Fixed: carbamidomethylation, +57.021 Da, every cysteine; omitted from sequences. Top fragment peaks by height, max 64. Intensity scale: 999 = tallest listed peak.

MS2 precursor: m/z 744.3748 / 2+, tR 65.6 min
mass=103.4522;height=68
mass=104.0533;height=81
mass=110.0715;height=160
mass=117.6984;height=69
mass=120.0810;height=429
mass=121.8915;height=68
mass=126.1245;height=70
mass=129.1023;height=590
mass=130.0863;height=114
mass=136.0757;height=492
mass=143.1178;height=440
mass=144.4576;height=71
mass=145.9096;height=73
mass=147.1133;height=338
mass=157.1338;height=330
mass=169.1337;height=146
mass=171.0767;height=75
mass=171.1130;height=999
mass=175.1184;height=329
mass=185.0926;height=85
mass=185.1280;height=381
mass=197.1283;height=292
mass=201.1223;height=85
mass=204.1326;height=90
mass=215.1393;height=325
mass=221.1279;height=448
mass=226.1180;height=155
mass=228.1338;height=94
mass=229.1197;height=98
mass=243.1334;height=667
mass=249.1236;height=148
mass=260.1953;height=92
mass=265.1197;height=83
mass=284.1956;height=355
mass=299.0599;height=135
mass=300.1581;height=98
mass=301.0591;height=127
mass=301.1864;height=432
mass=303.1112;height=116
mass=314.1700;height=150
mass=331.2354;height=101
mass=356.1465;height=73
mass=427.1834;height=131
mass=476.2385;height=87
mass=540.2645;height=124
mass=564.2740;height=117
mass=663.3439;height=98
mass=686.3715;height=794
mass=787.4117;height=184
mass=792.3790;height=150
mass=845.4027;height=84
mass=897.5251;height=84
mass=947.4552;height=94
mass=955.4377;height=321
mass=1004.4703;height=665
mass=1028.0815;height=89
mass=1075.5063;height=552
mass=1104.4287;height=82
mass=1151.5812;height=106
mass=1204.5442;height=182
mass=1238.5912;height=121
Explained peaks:
147.1133: y1 +K
260.1953: y2 +L
331.2354: y3 +A
686.3715: y6 +PEE
787.4117: y7 +T
947.4552: y8 +C
1004.4703: y9 +G
1075.5063: y10 +A
1204.5442: y11 +E
171.1130: b2 +VA
284.1956: b3 +L
129.1023: y1-H2O
130.0863: y1-NH3
143.1178: a2
314.1700: internal ALE
356.1465: internal PEE
427.1834: internal PEEA
540.2645: internal PEEAL
Peptide: VALEAGCTPEEALK (0.99)
PTMs: only the fixed ones
Bonds covered: 10 of 13
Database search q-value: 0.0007
Measured neutral mass: 1486.735 Da

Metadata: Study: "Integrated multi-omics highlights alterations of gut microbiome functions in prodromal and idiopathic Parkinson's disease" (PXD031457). Recorded for this sample: organism: human gut metagenome; material: feces. Protease: trypsin. Acquisition was done on Q Exactive HF.